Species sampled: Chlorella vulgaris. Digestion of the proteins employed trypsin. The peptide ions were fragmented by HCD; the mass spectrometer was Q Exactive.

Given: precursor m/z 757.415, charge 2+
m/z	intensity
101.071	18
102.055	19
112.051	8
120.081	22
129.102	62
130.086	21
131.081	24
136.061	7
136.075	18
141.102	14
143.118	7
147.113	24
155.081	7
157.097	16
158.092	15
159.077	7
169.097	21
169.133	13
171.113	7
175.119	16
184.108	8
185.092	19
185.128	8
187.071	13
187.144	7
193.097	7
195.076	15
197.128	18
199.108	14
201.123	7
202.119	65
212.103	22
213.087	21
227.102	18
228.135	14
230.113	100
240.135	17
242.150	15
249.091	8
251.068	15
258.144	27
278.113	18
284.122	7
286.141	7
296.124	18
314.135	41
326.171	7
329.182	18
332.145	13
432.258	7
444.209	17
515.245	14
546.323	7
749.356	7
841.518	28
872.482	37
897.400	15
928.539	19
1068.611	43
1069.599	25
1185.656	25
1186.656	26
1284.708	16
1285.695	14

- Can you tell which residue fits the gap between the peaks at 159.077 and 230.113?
  Measured gap 71.036 versus residue mass 71.037: a match to alanine (A).

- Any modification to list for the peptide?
  Yes; carbamidomethylation on the N-terminus.

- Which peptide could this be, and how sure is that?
  (cam)-TAVDAASPVVQTGLK
Certainty: highly likely, 90%

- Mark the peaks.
  y1+ +K: 147.113
y5+: 546.323
y8+ +PVV: 841.518
y9+ +S: 928.539
y12+ +DAA: 1185.656
y13+ +V: 1284.708
b1+ +(cam)-T: 159.077
b2+ +A: 230.113
b3+ +V: 329.182
b4+ +D: 444.209
b5+ +A: 515.245
y1-H2O+: 129.102
y1-NH3+: 130.086
b2-H2O+: 212.103
a1+: 131.081
a2+: 202.119
int. AVD: 286.141
immonium Q: 101.071
y12+ isotope: 1186.656